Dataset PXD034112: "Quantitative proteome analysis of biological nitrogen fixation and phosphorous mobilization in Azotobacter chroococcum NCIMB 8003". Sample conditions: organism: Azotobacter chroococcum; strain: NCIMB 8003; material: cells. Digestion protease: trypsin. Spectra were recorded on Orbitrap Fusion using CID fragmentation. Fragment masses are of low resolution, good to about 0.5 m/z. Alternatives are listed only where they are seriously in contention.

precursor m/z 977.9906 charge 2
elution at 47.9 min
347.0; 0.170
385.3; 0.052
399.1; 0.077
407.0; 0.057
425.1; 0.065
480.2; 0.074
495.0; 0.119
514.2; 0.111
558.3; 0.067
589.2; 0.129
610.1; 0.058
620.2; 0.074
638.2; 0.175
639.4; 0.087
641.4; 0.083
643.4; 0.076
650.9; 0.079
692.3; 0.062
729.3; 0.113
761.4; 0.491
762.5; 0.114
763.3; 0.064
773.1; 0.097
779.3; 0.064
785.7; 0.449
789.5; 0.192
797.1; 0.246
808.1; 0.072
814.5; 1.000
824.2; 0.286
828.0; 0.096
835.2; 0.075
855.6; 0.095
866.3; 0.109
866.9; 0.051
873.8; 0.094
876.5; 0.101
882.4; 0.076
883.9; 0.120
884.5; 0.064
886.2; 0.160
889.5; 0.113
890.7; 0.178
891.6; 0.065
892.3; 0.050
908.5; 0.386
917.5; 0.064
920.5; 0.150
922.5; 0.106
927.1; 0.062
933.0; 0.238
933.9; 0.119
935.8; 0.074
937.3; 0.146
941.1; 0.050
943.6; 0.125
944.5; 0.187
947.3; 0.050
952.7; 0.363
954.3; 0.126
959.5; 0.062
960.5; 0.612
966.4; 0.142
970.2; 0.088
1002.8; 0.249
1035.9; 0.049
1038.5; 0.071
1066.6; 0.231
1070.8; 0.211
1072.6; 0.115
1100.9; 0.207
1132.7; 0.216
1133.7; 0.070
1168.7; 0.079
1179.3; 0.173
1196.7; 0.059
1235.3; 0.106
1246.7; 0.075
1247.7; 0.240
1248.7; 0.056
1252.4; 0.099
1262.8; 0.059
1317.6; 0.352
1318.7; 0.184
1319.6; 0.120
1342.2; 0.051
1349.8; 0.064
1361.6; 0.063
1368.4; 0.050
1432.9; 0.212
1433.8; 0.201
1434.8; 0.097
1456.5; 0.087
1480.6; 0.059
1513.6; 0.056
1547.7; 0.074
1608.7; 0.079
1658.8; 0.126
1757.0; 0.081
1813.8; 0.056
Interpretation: NVDGHDADEIKTAIETAR (weak) / NVDGHDADEIKTALETAR (weak)
Mass alone cannot separate the I and L versions.
Fragment annotation, taking the likeliest candidate: 347.0 y3, 589.2 y5, 610.1 a6, 620.2 b6-18, 638.2 b6, 643.4 y6-17, 692.3 b7-17, 761.4 y7, 762.5 y7 13C, 785.7 y14^2+, 824.2 b8, 855.6 b16^2+, 889.5 y8, 1002.8 y9, 1038.5 a10, 1066.6 b10, 1246.7 y11, 1317.6 y12, 1318.7 y12 13C, 1432.9 y13, 1433.8 y13 13C